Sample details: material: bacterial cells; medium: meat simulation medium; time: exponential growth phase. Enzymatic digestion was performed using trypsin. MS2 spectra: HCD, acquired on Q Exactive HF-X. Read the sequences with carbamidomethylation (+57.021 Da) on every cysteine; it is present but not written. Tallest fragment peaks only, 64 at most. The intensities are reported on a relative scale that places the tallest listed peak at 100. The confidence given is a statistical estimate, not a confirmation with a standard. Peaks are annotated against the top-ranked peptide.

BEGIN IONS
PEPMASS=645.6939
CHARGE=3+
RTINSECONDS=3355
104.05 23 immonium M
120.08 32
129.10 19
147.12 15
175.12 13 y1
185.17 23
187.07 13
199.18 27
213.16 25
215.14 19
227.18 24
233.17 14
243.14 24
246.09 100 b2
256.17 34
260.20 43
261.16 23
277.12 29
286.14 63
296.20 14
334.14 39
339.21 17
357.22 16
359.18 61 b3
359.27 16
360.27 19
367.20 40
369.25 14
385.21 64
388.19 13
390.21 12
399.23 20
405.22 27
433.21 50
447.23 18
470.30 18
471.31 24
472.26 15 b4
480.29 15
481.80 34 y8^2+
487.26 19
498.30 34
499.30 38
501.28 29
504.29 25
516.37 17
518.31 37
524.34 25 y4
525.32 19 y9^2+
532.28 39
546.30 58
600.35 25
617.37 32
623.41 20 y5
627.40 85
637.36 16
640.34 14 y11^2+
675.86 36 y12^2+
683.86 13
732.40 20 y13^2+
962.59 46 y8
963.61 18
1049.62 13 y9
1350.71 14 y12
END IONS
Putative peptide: MNILIADDSPEIVHIVR (confidence 0.99)
Mods: none
Theoretical neutral mass: 1934.0295 Da
Error: +15.7 ppm
Intensity explained: 25%
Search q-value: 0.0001
Protein match: DNA-binding response regulator (CKN69_04485, A0A7Z8CZP6)
Location: 1-17
Residues whose order the peaks leave open: M1-N2, P10-I12, H14-V16